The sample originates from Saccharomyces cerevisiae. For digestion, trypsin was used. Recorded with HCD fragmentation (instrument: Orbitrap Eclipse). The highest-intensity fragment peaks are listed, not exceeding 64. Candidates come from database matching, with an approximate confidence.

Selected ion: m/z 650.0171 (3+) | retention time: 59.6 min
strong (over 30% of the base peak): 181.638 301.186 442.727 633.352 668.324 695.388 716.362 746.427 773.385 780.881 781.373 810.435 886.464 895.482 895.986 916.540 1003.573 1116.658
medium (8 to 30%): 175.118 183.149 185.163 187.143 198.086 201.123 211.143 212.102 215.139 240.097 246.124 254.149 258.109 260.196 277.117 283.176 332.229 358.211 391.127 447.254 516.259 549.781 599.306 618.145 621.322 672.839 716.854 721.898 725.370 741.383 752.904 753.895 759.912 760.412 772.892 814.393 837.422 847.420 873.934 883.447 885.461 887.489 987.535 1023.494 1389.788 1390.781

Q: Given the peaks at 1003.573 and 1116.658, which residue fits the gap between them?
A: The spacing comes out at 113.085. That corresponds to leucine or isoleucine (L/I), residue mass 113.084.

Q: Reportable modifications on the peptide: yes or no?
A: Yes, the peptide is modified: carbamidomethylation on C7.

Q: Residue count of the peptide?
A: 19 residues in total.

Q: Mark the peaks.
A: 198.086 -> b3-H2O | 332.229 -> y3 | 391.127 -> TEC[Carbamidomethyl] internal | 447.254 -> y4 | 633.352 -> y6 | 695.388 -> y13 2+ | 759.912 -> y14 2+ | 760.412 -> y14 2+ M+1 | 810.435 -> y15 2+ | 895.482 -> y17 2+ | 895.986 -> y17 2+ M+1 | 916.540 -> y9 | 1003.573 -> y10 | 1116.658 -> y11

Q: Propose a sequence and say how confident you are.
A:
1) GTGITEC[Carbamidomethyl]ILSGLLSVDGKK (prob. 99%)

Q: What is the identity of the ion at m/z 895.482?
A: The ion observed at m/z 895.482 is y17 2+. It represents the last 17 residues (GITECILSGLLSVDGKK), charge 2+.

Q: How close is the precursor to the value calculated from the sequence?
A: Theoretical m/z = 650.0188, thus error = -2.7 ppm.

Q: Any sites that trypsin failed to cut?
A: The chain stayed uncut after K18, which makes 1.